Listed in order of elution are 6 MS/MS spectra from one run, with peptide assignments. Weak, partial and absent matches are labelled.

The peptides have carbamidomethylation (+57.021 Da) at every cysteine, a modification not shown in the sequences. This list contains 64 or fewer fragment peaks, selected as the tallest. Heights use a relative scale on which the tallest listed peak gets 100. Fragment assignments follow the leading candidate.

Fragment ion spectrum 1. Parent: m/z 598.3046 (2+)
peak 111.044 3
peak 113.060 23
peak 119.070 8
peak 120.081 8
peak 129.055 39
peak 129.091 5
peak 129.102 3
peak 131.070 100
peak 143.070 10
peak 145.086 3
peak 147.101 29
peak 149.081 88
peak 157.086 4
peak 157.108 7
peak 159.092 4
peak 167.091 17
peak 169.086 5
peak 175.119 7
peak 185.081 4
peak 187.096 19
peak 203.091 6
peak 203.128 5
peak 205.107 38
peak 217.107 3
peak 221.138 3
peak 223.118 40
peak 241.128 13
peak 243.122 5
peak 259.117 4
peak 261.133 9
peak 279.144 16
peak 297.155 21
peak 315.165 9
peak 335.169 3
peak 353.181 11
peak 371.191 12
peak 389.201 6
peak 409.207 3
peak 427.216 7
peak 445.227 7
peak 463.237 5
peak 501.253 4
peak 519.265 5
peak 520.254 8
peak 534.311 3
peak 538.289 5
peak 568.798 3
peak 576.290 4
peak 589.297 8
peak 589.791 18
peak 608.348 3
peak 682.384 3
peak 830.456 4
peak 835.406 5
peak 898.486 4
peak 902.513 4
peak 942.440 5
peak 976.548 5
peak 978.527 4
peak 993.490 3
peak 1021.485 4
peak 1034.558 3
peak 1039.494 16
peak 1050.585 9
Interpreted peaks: y1 = 175.119; y4 = 519.265; y7 = 942.440; y8 = 1039.494; y8^2 = 520.254; b7 = 835.406; b8 = 1021.485; y1-H2O = 157.108; y4-H2O = 501.253; a8 = 993.490; prec-H2O^2 = 589.297; prec-NH3^2 = 589.791; immonium W = 159.092
Leading candidate: RPPYYGTWR 90%
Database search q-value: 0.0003; Observed mass: 1194.595 Da; Order not fixed by the main ion series: P3-Y5, G6-T7

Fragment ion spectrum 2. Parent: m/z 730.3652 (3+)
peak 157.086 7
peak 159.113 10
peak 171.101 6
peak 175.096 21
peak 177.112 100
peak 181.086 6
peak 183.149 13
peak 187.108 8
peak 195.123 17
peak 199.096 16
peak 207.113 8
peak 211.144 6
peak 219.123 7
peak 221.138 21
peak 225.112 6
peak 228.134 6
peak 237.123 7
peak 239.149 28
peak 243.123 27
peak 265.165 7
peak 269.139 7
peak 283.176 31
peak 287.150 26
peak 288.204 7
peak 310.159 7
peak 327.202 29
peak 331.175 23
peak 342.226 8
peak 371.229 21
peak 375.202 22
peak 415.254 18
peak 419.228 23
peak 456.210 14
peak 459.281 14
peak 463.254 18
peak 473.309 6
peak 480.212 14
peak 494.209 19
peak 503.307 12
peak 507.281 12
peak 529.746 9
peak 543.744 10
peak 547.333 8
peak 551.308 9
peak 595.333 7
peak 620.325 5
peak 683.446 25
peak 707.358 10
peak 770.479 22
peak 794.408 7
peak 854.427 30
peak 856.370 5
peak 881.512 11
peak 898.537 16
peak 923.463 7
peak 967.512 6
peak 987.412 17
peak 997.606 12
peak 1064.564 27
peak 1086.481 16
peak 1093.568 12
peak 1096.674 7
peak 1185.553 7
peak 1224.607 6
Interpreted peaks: y6 = 620.325; y7 = 707.358; y8 = 854.427; y9 = 967.512; y10 = 1064.564; b2 = 187.108; a2 = 159.113
Leading candidate: SVVSYQCSTLPIFSGSTVEK 90%
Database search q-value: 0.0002; Protein's organism: Drosophila melanogaster; Observed mass: 2188.074 Da; Order not fixed by the main ion series: S1-V2, V3-L10, G15-K20

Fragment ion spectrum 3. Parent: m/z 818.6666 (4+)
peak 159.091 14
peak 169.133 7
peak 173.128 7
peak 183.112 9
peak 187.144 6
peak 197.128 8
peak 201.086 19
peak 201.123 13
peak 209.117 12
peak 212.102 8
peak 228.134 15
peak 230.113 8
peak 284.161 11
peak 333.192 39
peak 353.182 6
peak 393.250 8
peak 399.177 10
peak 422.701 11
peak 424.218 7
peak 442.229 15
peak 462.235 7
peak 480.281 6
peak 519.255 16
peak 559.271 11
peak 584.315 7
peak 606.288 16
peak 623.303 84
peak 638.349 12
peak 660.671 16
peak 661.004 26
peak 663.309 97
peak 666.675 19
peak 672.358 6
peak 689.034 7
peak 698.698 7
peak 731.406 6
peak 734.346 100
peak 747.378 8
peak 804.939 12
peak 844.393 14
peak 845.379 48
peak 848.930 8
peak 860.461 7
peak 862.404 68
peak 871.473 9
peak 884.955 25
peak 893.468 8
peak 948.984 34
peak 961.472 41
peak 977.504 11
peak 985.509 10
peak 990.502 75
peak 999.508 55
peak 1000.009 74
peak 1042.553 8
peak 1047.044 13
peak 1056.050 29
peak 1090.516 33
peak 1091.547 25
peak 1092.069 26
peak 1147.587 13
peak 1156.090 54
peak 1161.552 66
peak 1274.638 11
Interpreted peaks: y2 = 333.192; y3 = 462.235; y4 = 519.255; y5 = 606.288; y6 = 663.309; y7 = 734.346; y8 = 862.404; y9 = 961.472; y10 = 1090.516; y11 = 1161.552; y12 = 1274.638; b2 = 201.123; b5 = 559.271; b6 = 672.358; b13^2 = 731.406; b14^2 = 804.939; b15^2 = 884.955; b16^2 = 948.984; b17^2 = 999.508; b17^3 = 666.675; b18^2 = 1056.050; b20^2 = 1156.090; y8-H2O = 844.393; y8-NH3 = 845.379; y8-H2O^2 = 422.701; b2-H2O = 183.112; b3-H2O = 284.161; b17-H2O^2 = 990.502; b18-H2O^2 = 1047.044; b20-NH3^2 = 1147.587; a2 = 173.128; internal-AE = 201.086; internal-TQ-H2O = 212.102; internal-VQ = 228.134; internal-TQ = 230.113; immonium W = 159.091; b17^2 13C = 1000.009
Leading candidate: LSTQEIKALYRASFCQTIAEVQAGSGEWK 99%
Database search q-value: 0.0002; Protein's organism: Drosophila melanogaster; Observed mass: 3270.637 Da; Order not fixed by the main ion series: L1-S2, T3-E5, K7-S13, W28-K29

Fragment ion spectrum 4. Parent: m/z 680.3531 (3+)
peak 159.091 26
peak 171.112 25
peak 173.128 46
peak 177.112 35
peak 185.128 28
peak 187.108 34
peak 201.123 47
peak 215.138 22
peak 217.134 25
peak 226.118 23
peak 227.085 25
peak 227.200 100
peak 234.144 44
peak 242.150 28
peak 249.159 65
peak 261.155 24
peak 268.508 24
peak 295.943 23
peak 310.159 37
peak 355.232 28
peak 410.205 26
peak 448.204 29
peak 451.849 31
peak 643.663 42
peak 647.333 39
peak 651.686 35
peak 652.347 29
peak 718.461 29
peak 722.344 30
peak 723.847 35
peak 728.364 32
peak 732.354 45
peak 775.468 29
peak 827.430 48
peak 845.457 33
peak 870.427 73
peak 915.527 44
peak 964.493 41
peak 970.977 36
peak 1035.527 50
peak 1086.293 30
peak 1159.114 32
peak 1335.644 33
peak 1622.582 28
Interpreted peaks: y2 = 234.144; y6 = 728.364; y7 = 827.430; y8 = 964.493; y9 = 1035.527; y11 = 1335.644; y12^2 = 732.354; y14^2 = 870.427; b2 = 187.108; y12-NH3^2 = 723.847; b11-H2O^2 = 647.333; immonium W = 159.091
Leading candidate: VSIYLQNWAHVMSYISK 99%
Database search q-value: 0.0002; Protein's organism: Drosophila melanogaster; Observed mass: 2038.037 Da; Order not fixed by the main ion series: V1-S2, Y4-L5, N7-W8, M12-I15, S16-K17

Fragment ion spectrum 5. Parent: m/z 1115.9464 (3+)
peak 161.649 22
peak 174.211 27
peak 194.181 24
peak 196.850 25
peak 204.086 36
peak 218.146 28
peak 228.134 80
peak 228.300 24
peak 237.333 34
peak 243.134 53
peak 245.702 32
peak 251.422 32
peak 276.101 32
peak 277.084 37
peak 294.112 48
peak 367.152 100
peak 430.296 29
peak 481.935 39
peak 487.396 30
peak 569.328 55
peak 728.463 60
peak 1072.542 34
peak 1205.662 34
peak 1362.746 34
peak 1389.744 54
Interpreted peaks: y4 = 430.296; y7 = 728.463; b2 = 243.134; b5 = 569.328
Leading candidate: ELLNVPSNYKILLM(ox)QGGGTGQFAAVALNLIGK 60%
Observed mass: 3344.817 Da

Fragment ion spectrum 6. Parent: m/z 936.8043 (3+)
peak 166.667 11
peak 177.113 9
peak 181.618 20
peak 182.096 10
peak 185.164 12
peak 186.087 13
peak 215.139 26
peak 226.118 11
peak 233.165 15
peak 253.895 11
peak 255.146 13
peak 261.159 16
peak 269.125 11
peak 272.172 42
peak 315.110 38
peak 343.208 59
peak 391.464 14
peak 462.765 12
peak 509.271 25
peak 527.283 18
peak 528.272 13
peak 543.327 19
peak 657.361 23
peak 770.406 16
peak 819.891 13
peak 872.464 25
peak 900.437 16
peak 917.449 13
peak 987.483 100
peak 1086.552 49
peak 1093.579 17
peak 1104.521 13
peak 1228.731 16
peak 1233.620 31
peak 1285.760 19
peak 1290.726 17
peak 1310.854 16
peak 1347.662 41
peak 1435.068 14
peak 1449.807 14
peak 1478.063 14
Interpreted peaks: y2 = 272.172; y3 = 343.208; y5 = 543.327; y6 = 657.361; y8 = 872.464; y9 = 987.483; y10 = 1086.552; y11 = 1233.620; y12 = 1347.662; b5 = 527.283; y2-NH3 = 255.146; b5-H2O = 509.271; b9-NH3 = 900.437; a2 = 215.139; internal-AN = 186.087
Leading candidate: ELANVFSGVLCASLNFVDNTNSIAPR 90%
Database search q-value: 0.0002; Protein's organism: Drosophila melanogaster; Observed mass: 2807.391 Da; Order not fixed by the main ion series: E1-V5, F6-L14, N19-T20, S22-I23, P25-R26

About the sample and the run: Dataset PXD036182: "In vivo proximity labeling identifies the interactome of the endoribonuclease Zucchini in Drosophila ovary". The sample is from Drosophila melanogaster. TurboID proximity labeling in Drosophila ovaries was used to map the proximal proteome of the piRNA biogenesis endoribonuclease Zucchini (Zuc). Biotinylated peptides from ovaries expressing Zuc-TurboID were compared with a control TurboID construct, here a nuclear export signal (NES) TurboID. Conditions of this sample: material: ovary; extract: streptavidin-enriched biotinylated peptides. Proteins were cut into peptides with trypsin. Instrument used: Orbitrap Eclipse. Fragmentation used: HCD.